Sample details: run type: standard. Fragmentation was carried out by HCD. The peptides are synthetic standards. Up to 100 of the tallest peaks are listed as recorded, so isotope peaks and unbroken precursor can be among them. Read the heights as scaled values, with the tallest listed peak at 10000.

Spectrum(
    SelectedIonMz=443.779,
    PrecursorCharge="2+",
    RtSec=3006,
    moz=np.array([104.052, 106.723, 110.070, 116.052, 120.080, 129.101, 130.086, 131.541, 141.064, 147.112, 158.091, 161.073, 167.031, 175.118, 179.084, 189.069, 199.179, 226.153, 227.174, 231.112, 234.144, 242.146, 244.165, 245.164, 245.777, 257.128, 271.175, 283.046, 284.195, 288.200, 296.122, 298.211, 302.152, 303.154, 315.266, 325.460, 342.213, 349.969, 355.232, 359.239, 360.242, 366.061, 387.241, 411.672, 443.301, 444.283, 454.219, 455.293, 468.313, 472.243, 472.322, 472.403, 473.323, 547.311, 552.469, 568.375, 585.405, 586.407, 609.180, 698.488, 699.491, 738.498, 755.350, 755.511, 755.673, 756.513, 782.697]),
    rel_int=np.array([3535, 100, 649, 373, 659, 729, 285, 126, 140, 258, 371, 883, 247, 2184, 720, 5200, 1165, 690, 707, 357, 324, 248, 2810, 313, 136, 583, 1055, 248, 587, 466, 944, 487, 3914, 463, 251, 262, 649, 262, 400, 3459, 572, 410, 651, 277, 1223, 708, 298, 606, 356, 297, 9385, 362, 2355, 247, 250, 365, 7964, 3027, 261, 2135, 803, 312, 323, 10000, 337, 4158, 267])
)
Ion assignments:
- y1, 175.118
- y2, 288.200
- y3, 359.239
- y4, 472.322
- y5, 585.405
- y6, 698.488
- y7, 755.511
- b2, 189.069
- b3, 302.152
- y1-NH3, 158.091
- y2-NH3, 271.175
- y3-NH3, 342.213
- y4-NH3, 455.293
- y5-NH3, 568.375
- a2, 161.073
- LI-CO internal, 199.179
- LI internal, 227.174
- GLI internal, 284.195
- ILA internal, 298.211
- immonium M, 104.052
- b3 iso1, 303.154
- y3 iso1, 360.242
- y4 iso1, 473.323
- y5 iso1, 586.407
- y6 iso1, 699.491
- y7 iso1, 756.513
Likeliest peptide: MGLILAIR
P(correct): 0.99
Chemical formula: C40H75N11O9S
Explained intensity: 78%
Measured neutral mass: 885.543 Da